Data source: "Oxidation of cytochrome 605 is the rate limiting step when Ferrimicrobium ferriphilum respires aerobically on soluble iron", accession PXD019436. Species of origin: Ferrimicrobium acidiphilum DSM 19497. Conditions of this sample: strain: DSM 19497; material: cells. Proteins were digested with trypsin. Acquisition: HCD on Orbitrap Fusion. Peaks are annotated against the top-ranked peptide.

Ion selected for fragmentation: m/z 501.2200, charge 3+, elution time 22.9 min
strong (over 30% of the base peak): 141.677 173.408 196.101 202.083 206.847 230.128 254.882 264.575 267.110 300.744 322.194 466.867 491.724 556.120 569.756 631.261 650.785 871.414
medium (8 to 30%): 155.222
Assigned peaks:
| m/z | ion |
|---|---|
| 322.194 | y2+ +FR |
| 230.128 | y3++ +H |
| 871.414 | y7+ |
| 650.785 | y10++ +YHE |
| 202.083 | b2+ +SN |
| 491.724 | y8-H2O++ |
Ranked matches:
1. SNYHEPEADHFR - 90%
Precursor mass error: -0.0 ppm; Share of listed intensity explained: 36%; Bonds covered: 4 of 11; Species: Ferrimicrobium acidiphilum